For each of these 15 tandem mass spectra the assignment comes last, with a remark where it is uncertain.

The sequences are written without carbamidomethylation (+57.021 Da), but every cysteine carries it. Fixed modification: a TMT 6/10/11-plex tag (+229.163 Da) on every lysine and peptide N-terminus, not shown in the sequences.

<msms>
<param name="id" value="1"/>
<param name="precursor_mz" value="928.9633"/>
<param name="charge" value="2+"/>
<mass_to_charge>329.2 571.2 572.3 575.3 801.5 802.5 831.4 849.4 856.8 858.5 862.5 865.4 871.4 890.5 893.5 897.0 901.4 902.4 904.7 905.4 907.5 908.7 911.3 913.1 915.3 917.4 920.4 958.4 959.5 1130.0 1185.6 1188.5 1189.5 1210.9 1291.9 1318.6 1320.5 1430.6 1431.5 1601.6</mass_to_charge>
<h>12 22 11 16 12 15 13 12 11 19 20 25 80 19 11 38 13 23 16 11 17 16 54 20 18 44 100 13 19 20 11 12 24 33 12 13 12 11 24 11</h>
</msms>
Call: no peptide assigned

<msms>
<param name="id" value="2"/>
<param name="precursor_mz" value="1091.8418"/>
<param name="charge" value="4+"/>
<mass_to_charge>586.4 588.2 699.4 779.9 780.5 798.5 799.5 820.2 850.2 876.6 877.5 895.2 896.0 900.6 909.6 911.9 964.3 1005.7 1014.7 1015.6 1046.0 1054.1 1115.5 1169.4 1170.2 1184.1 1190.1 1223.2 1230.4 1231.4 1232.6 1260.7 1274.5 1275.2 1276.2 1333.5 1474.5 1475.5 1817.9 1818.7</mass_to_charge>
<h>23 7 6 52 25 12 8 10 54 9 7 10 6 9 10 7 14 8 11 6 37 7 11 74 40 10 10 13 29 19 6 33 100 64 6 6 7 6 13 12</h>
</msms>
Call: no reliable match

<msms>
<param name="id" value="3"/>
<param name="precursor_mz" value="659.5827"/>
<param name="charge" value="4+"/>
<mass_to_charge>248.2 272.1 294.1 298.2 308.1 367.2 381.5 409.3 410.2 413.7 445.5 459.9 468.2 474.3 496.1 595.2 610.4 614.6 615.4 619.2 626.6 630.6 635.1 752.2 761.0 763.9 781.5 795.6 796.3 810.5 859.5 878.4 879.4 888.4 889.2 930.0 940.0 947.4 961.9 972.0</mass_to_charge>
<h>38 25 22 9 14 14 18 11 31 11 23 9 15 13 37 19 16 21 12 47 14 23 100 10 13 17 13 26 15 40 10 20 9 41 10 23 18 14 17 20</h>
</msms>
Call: no peptide assigned

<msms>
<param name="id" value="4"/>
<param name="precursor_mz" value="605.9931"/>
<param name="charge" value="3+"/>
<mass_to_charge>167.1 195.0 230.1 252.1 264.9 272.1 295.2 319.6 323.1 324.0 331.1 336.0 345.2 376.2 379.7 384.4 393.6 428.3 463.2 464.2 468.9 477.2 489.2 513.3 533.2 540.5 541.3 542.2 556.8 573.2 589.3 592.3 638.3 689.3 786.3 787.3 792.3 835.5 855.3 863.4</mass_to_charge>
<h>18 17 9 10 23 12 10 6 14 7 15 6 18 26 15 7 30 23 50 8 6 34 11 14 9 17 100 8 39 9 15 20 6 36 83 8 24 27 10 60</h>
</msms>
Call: TPLPPGAPS(+79.97)PESK (prob. 0.99)
Mods: phosphorylation on S9
Theoretical neutral mass: 1814.9585 Da
Error: -0.6 ppm
Cleavages seen: 8 of 12
Order not fixed by the main ion series: P2-P4, P5-G6, P8-S9
Ions assigned:
b3 or y8^2 541.3
b7 863.4
y2 463.2
y4 689.3
y6^2 477.2
y1 376.2
b6 792.3
y6-98^2 or b2 428.3
y3 592.3
y4^2 345.2
y5-98^2 379.7
y10-98^2 589.3
b1 331.1
a3 513.3
precursor-98^3 573.2
y2 isotope 464.2
b4^2 319.6

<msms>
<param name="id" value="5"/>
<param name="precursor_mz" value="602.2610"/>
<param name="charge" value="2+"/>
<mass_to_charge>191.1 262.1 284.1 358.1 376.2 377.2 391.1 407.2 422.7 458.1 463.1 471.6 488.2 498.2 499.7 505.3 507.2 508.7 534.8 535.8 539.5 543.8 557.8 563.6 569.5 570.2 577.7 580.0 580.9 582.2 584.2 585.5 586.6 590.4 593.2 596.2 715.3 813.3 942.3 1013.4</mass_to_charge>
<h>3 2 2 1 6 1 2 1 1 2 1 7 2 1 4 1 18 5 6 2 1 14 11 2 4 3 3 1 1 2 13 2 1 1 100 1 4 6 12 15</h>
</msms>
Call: unidentified

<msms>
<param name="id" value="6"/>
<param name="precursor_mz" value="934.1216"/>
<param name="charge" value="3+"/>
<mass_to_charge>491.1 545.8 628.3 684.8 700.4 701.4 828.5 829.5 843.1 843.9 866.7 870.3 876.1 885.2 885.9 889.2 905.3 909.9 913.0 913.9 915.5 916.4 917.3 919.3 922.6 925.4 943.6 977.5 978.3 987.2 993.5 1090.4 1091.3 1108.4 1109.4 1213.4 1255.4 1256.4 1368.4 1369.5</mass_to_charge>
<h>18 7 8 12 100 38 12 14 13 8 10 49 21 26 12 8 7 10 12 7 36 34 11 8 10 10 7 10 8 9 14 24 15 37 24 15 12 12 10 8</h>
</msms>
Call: no confident match

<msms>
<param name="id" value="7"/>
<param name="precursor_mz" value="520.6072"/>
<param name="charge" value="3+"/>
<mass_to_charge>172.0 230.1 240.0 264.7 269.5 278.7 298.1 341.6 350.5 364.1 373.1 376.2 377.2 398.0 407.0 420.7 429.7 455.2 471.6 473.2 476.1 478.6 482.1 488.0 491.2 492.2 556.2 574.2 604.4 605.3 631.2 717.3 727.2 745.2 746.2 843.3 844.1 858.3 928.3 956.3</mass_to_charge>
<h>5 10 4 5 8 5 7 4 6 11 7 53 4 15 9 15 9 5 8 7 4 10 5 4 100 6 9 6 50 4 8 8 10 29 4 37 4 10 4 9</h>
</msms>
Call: SS(+79.97)STGNLLDK (prob. 0.35) / SSS(+79.97)TGNLLDK (prob. 0.30) / S(+79.97)SSTGNLLDK (prob. 0.25) / SSST(+79.97)GNLLDK (prob. 0.10)
These differ only in where the modification sits.
Ions assigned, taking the likeliest candidate:
y2 491.2
y1 376.2
y3 604.4
b6 843.3
b6-98 745.2
b7^2 478.6
b7-98 858.3
b7-98^2 429.7
b7 956.3
y4 717.3
b5-98 631.2
b6-98^2 373.1
y2 isotope 492.2
b4-98 574.2
y3 isotope 605.3
b6-98 isotope 746.2
b6 isotope 844.1
y1 isotope 377.2

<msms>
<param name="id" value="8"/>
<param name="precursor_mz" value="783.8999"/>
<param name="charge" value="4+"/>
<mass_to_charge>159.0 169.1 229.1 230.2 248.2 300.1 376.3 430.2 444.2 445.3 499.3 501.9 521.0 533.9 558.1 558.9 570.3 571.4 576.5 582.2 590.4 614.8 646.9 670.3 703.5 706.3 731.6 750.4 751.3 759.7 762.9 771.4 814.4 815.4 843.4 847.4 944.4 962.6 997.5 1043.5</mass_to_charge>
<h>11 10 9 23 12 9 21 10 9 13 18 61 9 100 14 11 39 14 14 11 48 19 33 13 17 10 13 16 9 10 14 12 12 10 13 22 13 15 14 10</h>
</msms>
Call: IVGAPM(+15.99)HDLLLWNNATVTTCHS(+79.97)K (prob. 0.95)
Mods: oxidation on M6 and phosphorylation on S22
Theoretical neutral mass: 3131.5703 Da
Error: +0.1 ppm
Cleavages seen: 9 of 22
Order not fixed by the main ion series: I1-G3, P5-M6, H7-D8, N13-S22
Ions assigned:
b8^2 533.9
b9^2 590.4
b4 570.3
b10^2 646.9
y1 376.3
b3 499.3
b11^2 703.5
b4 isotope 571.4
y6-98 944.4
y2-98 445.3
y5-98 843.4
b6 814.4
y11^2 771.4
y3-98 582.2
Imm-W 159.0
y7-98 1043.5
precursor-98^4 759.7

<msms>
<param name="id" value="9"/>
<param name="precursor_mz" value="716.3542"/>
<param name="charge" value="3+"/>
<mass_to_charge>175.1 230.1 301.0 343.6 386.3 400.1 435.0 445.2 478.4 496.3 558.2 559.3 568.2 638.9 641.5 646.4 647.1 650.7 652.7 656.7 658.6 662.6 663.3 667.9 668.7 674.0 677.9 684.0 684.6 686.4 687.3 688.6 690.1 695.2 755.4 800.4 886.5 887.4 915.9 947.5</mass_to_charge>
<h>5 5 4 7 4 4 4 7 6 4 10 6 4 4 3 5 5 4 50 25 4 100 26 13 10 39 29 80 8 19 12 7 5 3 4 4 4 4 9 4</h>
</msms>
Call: none found

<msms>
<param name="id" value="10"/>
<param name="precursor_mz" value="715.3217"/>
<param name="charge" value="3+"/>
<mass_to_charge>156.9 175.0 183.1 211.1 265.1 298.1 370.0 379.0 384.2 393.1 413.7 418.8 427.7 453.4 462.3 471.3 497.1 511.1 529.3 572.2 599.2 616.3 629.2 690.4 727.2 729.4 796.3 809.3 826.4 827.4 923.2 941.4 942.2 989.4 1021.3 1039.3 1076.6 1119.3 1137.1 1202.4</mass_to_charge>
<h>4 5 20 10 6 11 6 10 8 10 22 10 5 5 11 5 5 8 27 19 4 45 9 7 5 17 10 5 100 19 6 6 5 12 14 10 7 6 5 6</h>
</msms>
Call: S(+79.97)SSVGS(+79.97)SSSYPISPAVSR (prob. 0.20) / SS(+79.97)SVGS(+79.97)SSSYPISPAVSR (prob. 0.15) / SSS(+79.97)VGS(+79.97)SSSYPISPAVSR (prob. 0.15) / S(+79.97)SSVGSS(+79.97)SSYPISPAVSR (prob. 0.10)
These differ only in where the modification sits.
Ions assigned, taking the likeliest candidate:
y8 826.4
y6 616.3
y5 529.3
y8^2 413.7
y8 isotope 827.4
b4-98 572.2
y7 729.4
y9 989.4
b6-98 796.3
b5-98 629.2
y10 1076.6
y5^2 265.1
y1 175.0
b5 727.2
y6-17 599.2

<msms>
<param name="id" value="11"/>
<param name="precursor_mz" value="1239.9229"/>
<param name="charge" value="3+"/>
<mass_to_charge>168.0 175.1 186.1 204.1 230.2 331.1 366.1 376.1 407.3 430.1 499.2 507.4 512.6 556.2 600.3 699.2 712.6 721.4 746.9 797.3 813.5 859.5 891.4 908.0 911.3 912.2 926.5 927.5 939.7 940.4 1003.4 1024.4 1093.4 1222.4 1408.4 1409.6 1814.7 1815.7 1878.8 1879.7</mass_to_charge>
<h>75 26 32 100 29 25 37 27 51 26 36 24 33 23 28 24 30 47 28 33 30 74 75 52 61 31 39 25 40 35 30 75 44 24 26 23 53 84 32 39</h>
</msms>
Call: no peptide assigned

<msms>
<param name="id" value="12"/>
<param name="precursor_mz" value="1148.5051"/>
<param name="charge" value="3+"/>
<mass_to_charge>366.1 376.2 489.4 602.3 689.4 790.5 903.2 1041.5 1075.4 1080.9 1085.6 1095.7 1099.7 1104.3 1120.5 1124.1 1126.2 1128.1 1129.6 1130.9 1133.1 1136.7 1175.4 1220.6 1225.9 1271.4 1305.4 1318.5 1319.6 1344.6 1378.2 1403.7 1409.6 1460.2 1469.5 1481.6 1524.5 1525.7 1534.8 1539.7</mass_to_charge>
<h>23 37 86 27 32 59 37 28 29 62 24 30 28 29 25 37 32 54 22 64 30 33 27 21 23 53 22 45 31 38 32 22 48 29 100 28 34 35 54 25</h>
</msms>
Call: no peptide assigned

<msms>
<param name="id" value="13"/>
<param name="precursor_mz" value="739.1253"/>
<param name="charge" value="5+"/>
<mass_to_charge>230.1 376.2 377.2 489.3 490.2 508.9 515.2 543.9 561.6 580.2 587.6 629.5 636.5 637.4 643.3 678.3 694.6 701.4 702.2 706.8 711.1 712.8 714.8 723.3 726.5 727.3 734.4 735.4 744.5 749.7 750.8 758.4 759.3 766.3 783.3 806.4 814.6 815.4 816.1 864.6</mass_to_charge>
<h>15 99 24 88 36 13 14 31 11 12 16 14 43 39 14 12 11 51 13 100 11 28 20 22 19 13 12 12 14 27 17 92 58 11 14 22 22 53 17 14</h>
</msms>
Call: unassigned

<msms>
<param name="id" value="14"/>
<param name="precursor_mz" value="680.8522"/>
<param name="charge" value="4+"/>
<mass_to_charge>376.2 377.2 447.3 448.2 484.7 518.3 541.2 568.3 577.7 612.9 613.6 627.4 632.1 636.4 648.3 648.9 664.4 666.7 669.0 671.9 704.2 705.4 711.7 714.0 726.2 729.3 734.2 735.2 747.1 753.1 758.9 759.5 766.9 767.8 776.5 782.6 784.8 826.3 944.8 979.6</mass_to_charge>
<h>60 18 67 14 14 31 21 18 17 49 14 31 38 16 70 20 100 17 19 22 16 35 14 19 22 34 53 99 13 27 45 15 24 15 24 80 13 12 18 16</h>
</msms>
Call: none found

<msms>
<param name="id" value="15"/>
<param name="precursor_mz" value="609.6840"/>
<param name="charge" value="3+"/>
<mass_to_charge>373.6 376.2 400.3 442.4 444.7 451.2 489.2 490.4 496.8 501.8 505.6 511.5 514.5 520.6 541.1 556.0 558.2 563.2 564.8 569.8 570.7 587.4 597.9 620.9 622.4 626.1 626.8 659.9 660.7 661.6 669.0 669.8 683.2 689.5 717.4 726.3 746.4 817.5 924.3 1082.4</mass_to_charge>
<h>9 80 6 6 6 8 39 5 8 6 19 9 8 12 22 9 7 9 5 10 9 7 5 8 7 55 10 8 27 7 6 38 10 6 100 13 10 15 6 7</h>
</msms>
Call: not identified

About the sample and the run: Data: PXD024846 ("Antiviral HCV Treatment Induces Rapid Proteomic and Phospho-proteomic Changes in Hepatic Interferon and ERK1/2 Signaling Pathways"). The sample was prepared from Homo sapiens. Data were collected on Orbitrap Fusion. Fragment tolerance: 0.5 m/z.